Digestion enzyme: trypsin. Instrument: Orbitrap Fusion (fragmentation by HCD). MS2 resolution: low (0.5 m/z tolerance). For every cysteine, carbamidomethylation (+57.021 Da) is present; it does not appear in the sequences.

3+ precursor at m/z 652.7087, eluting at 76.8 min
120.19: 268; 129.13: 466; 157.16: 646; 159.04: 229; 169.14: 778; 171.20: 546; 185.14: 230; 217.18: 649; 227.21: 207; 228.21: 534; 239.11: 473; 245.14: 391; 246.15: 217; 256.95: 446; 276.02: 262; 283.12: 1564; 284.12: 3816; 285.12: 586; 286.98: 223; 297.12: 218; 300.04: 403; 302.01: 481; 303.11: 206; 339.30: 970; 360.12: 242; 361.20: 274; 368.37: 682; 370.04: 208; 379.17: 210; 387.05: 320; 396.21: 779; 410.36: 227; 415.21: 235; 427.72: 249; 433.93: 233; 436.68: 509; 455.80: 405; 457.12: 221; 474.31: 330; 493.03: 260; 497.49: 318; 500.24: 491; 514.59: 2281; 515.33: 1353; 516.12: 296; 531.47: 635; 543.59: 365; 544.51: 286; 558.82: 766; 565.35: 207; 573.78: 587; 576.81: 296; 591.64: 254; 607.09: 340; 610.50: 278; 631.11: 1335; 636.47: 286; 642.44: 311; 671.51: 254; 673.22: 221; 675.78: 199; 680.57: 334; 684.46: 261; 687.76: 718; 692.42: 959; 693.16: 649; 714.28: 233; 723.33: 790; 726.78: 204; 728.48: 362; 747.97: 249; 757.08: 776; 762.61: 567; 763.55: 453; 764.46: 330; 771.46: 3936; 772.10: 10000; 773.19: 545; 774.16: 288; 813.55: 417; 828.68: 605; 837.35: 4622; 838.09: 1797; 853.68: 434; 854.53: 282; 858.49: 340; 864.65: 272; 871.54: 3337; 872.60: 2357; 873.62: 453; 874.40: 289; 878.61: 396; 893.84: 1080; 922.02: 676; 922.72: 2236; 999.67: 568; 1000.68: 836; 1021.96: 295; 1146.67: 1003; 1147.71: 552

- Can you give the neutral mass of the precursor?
  The neutral mass is 1955.104 Da, from (m/z − 1.00728) × 3.

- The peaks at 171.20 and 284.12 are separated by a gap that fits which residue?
  A difference of 112.92 is observed; it matches leucine or isoleucine (L/I), residue mass 113.08.

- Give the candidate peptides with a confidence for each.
  IGIMPANIFKPGSVGIVSR
Match confidence: 99%

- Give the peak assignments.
  120.19: imm(F), 171.20: b2, 284.12: b3, 361.20: y3, 415.21: b4, 474.31: y4, 514.59: y15^3+, 531.47: y5, 771.46: y15^2+, 837.35: y16^2+, 871.54: y9, 872.60: y9 iso1, 893.84: y17^2+, 999.67: y10, 1146.67: y11, 1147.71: y11 iso1

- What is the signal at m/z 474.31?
  Peak at m/z 474.31, assigned y4: the last 4 residues (IVSR), charge 1+.